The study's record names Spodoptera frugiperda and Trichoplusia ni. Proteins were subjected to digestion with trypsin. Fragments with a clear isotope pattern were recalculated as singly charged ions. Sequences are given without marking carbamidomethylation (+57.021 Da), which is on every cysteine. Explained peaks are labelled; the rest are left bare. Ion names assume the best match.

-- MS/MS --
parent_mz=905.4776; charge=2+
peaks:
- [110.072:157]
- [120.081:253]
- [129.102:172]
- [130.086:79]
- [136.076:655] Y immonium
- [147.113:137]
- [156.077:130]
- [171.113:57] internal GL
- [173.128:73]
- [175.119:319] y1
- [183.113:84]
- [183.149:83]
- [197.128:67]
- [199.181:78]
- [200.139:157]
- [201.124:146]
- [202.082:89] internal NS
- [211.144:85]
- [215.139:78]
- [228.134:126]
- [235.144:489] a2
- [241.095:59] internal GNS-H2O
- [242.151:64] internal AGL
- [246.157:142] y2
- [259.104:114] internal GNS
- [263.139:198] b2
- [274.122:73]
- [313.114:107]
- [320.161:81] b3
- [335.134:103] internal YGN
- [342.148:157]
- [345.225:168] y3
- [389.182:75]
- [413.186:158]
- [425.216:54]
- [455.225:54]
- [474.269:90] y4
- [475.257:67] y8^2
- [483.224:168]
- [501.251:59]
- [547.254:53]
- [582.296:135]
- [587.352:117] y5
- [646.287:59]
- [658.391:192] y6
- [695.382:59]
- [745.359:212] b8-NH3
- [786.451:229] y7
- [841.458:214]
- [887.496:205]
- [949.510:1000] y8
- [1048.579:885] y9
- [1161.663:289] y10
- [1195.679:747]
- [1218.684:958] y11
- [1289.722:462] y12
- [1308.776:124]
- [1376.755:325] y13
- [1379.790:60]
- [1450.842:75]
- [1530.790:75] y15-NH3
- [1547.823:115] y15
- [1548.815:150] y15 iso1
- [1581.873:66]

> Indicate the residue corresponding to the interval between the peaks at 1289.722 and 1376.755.
The gap amounts to 87.033; the matching residue is serine (S) at residue mass 87.032.

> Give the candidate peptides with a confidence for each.
VYGNSAGLVYQALEVAR (0.99)

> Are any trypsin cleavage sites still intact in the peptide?
None present.

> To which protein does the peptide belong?
Trans-1,2-dihydrobenzene-1,2-diol dehydrogenase (SFRICE_009594, A0A2H1VG95, Spodoptera frugiperda), residues 278 to 294; the same sequence is also encoded elsewhere (other genes: 1).

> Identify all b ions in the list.
b2 and b3.

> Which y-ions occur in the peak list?
y1, y2, y3, y4, y5, y6, y7, y8, y9, y10, y11, y12, y13 and y15.